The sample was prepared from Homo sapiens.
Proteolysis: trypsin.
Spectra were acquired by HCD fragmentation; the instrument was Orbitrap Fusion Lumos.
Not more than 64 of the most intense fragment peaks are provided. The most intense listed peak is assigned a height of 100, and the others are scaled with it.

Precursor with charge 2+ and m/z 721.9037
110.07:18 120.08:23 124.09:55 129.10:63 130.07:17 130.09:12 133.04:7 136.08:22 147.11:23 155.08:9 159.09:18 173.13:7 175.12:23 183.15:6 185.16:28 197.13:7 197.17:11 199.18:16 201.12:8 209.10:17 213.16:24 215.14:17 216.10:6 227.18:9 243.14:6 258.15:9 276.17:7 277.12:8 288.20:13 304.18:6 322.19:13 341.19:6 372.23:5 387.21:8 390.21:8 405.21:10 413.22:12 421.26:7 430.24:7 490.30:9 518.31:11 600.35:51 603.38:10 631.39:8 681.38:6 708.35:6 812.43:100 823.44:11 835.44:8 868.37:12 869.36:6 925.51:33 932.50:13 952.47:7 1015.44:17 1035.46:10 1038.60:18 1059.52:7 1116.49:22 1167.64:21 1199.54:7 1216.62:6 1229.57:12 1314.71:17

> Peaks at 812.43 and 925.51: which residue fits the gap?
The peaks are 113.08 apart, matching leucine or isoleucine (L/I) with residue mass 113.08.

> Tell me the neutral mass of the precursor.
The calculation (m/z − 1.00728) × 2 returns 1441.793 Da.

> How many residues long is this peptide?
13 residues long.

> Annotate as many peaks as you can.
812.43 [y8], 600.35 [y6], 925.51 [y9], 175.12 [y1], 120.08 [imm. F], 1167.64 [y11], 1038.60 [y10], 1314.71 [y12], 413.22 [y4-NH3], 405.21 [b3], 390.21 [int. FEI], 387.21 [b3-H2O], 276.17 [b2], 430.24 [y4]

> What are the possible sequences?
KFEILPDGLPSAR
Conf.: secure, 99%

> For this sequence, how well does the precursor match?
From the calculated m/z, 721.9037, an error of 0.0 ppm follows.

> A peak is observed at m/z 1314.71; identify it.
m/z 1314.71 represents y12, namely the last 12 residues (FEILPDGLPSAR), charge 1+.